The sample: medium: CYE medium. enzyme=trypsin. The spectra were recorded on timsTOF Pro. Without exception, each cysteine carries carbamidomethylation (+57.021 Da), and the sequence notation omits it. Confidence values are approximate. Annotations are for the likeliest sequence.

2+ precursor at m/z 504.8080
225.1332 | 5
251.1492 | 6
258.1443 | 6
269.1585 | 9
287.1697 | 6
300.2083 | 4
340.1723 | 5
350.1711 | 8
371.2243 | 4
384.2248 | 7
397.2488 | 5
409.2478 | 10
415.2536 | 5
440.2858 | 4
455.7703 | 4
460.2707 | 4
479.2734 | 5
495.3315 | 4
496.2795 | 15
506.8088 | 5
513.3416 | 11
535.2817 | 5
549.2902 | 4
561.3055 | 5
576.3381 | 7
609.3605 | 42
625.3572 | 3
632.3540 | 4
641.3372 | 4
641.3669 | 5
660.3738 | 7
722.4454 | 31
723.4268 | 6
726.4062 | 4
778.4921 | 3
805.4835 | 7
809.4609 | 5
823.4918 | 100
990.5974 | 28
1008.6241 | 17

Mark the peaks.
409.25 y3 +YVK
496.28 y4 +S
609.36 y5 +L
722.45 y6 +I
823.49 y7 +T
287.17 b3 +GKT
513.34 b5 +IL
805.48 y7-H2O
269.16 b3-H2O
495.33 b5-H2O
350.17 SYV internal
415.25 TILS internal

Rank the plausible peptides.
GKTILSYVK [near certain]

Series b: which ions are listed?
b3 and b5.

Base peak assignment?
The ion y7 gives the peak at m/z 823.4918; it corresponds to the last 7 residues (TILSYVK), charge 1+.